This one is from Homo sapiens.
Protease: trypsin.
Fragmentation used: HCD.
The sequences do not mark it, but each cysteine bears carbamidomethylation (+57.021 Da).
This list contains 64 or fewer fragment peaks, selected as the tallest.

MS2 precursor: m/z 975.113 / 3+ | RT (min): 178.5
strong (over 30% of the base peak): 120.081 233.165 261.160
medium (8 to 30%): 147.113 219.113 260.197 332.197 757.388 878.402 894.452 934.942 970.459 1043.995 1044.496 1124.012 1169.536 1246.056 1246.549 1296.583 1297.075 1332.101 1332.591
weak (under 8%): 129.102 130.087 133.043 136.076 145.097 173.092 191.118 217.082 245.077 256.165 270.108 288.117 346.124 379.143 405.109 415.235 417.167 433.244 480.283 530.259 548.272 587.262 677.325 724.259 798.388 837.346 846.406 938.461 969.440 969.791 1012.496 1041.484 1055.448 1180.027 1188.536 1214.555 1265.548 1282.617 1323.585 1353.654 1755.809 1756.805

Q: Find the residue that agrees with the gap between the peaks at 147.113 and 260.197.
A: The residue matching the gap of 113.084 is leucine or isoleucine (L/I), residue mass 113.084.

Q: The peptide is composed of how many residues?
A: 25 amino acid residues.

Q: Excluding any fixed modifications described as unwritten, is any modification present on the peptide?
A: Yes, this peptide has oxidation on M17.

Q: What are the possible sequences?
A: LFATDECFAICNQALQM(ox)HGGYGYLK
Match confidence: 99%
Other possibilities: none close

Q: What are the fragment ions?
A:
y1	147.113
y2	260.197
y4	480.283
y7	757.388
y8	894.452
y9	1041.484
y10	1169.536
y11	1282.617
y12	1353.654
y14++	798.388
y15	1755.809
y15++	878.402
y16++	934.942
y17++	970.459
y18++	1043.995
y19++	1124.012
y20++	1188.536
y21++	1246.056
y22++	1296.583
y23++	1332.101
b2	261.160
b3	332.197
b4	433.244
b5	548.272
b7	837.346
b9	1055.448
y1-H2O	129.102
y1-NH3	130.087
y15-CH4SO++	846.406
y17-CH4SO++	938.461
y20-NH3++	1180.027
b4-H2O	415.235
b5-H2O	530.259
a2	233.165
parent-NH3+++	969.440
int AT-CO	145.097
int AT	173.092
int FA-CO	191.118
int TD	217.082
int FA	219.113
int DE	245.077
int ATD-H2O	270.108
int ATD	288.117
int TDE	346.124
int CFA	379.143
int DEC	405.109
imm(F)	120.081
imm(C(cam))	133.043
imm(Y)	136.076
y18++ isotope	1044.496
y21++ isotope	1246.549
y22++ isotope	1297.075
y15 isotope	1756.805

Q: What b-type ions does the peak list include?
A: b2, b3, b4, b5, b7 and b9.

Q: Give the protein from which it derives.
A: Isobutyryl-CoA dehydrogenase, mitochondrial (ACAD8, Q9UKU7), residues 356 to 380.

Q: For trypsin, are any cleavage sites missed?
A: No site was missed.

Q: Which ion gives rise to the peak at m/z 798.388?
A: The ion observed at m/z 798.388 is y14++. It represents the last 14 residues (NQALQMHGGYGYLK), charge 2+.